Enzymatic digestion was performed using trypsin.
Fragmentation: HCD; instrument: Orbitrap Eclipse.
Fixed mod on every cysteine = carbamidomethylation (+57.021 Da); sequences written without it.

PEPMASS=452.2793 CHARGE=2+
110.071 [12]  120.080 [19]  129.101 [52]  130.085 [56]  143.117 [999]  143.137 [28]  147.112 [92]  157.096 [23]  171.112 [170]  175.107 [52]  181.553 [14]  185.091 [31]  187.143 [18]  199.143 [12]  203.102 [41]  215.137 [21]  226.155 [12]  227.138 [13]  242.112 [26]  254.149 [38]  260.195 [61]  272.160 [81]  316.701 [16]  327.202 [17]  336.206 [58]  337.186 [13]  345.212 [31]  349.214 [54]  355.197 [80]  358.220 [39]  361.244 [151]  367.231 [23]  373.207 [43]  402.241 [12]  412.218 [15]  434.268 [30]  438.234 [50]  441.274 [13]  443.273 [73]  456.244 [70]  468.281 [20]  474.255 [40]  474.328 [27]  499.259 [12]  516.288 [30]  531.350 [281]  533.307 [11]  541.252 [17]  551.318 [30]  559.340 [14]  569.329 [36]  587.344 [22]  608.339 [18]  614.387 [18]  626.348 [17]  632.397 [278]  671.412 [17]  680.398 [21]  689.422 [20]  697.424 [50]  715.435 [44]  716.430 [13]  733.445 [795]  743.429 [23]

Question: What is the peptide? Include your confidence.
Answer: GITTGITIK
Assignment confidence: confident, 99%
Alternatives: none found

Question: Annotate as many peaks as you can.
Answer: 143.117: a2+, 733.445: y7+, 531.350: y5+, 632.397: y6+, 171.112: b2+, 361.244: y3+, 147.112: y1+, 272.160: b3+, 355.197: b4-H2O+, 443.273: prec-H2O++, 260.195: y2+, 130.085: y1-NH3+, 129.101: y1-H2O+, 175.107: internal-TT-CO, 715.435: y7-H2O+, 373.207: b4+, 203.102: internal-TT, 358.220: y7-H2O++, 254.149: b3-H2O+, 185.091: internal-TT-H2O, 345.212: a4+, 474.328: y4+, 367.231: y7++, 215.137: internal-IT, 187.143: internal-IT-CO, 614.387: y6-H2O+, 626.348: b7-H2O+, 316.701: y6++, 412.218: b5-H2O+

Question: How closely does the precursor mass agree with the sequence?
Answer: Calculated m/z 452.2791 implies an error of +0.4 ppm.